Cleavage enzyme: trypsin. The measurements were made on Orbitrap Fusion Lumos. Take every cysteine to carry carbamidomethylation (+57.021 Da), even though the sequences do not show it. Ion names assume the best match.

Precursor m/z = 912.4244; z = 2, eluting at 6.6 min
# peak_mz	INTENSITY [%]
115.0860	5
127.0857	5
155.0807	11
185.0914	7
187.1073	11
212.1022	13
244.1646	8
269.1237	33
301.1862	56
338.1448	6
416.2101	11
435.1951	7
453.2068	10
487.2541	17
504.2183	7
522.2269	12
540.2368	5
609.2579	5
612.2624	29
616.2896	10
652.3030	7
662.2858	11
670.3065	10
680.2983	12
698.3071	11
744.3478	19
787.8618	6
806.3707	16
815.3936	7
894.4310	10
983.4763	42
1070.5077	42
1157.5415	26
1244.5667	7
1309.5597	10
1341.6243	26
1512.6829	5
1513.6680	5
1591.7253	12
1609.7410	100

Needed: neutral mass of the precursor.
Neutral mass = 2 × (m/z − 1.00728) = 1822.834 Da.

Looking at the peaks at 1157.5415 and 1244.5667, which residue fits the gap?
Delta = 87.0252; match: serine (S) (residue mass 87.0320).

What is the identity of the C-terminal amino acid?
Lysine [K].

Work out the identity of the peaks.
y19 (1609.74), y3 (301.19), y11 (983.48), y12 (1070.51), internal PGGG (269.12), y13 (1157.54), y15 (1341.62), y8 (744.35), y5 (487.25), internal PGG (212.10), y19-H2O (1591.73), internal PG (155.08), a2 (187.11), y4 (416.21), y10-H2O (894.43), y7-NH3 (670.31), y6 (616.29), internal PGGGPS (453.21), y2 (244.16), y9 (815.39), y14 (1244.57), internal PS (185.09), internal PG-CO (127.09), y18 (1512.68)

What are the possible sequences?
DVPGGGPSSSAPAGAEADGPK
Reliability: confident

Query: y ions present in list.
y2, y3, y4, y5, y6, y8, y9, y11, y12, y13, y14, y15, y18 and y19.

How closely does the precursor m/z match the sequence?
Calculated m/z: 912.4239; error: +0.5 ppm.

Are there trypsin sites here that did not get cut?
Missed cleavages: none.